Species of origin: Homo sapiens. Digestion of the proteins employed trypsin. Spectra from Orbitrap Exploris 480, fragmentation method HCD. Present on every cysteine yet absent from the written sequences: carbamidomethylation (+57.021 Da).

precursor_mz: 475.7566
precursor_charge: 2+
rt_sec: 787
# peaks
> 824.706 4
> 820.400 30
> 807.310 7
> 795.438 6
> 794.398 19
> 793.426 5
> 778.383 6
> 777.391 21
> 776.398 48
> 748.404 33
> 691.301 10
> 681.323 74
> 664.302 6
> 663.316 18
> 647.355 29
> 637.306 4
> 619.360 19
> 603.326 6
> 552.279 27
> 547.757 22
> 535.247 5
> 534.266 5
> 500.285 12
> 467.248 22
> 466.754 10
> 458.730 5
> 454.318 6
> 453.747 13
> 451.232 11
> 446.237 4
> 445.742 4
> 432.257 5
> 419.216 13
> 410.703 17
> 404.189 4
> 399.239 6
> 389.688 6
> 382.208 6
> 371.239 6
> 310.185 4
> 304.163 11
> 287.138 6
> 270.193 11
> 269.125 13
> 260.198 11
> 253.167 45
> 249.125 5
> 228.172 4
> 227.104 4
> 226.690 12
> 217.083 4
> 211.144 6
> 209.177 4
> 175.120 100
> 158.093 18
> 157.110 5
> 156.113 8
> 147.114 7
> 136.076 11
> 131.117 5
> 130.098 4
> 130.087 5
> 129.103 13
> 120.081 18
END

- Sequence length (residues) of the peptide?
  7 residues long.

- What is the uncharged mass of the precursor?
  It is 949.499 Da, since (m/z − 1.00728) × 2 gives that value.

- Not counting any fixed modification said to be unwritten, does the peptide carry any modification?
  No reportable modification.

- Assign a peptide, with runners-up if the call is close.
  LRETFER (99%)

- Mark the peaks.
  immonium F = 120.081, y1-H2O = 157.110, y1-NH3 = 158.093, y1 = 175.120, internal-TF = 249.125, b2-NH3 = 253.167, b2 = 270.193, y2-NH3 = 287.138, y2 = 304.163, a3 = 371.239, b3-NH3 = 382.208, b3 = 399.239, y6-NH3^2 = 410.703, y6^2 = 419.216, y3 = 451.232, precursor-H2O^2 = 466.754, precursor-NH3^2 = 467.248, b4 = 500.285, y4-H2O = 534.266, y4-NH3 = 535.247, y4 = 552.279, a5 = 619.360, b5 = 647.355, y5-H2O = 663.316, y5-NH3 = 664.302, y5 = 681.323, a6 = 748.404, b6 = 776.398, y6-NH3 = 820.400

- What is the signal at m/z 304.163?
  m/z 304.163, ion y2, the last 2 residues (ER), charge 1+.